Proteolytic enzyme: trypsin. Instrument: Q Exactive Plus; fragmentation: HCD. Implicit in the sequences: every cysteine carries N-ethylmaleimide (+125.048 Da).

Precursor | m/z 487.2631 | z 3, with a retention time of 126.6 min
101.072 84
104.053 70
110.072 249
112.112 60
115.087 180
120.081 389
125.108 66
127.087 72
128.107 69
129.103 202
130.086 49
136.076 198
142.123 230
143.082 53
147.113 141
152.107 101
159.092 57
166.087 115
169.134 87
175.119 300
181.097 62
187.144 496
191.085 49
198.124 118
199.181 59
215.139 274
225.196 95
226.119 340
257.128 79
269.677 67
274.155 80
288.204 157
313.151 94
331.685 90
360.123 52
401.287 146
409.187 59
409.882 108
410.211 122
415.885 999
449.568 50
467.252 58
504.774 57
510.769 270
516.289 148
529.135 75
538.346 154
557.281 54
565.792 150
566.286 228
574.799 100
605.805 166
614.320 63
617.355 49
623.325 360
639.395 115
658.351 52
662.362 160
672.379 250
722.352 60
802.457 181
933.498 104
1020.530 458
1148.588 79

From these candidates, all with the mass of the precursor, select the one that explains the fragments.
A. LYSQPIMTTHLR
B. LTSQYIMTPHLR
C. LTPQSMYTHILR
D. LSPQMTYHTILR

Choice C, LTPQSMYTHILR. Ion matches (b and y): 2 for A, 4 for B, 15 for C and 6 for D.

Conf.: very high
What each peak is:
415.885: y(10)+++
187.144: a(2)
1020.530: y(8)
623.325: y(10)++
226.119: internal PQ
175.119: y(1)
215.139: b(2)
510.769: y(8)++
110.072: imm(H)
566.286: y(9)-NH3++
136.076: imm(Y)
802.457: y(6)
288.204: y(2)
538.346: y(4)
565.792: y(9)-H2O++
401.287: y(3)
198.124: internal PQ-CO
639.395: y(5)
933.498: y(7)
574.799: y(9)++
313.151: internal PQS
101.072: imm(Q)
1148.588: y(9)
104.053: imm(M)
269.677: y(4)++
614.320: y(10)-H2O++
467.252: y(7)++
449.568: y(11)+++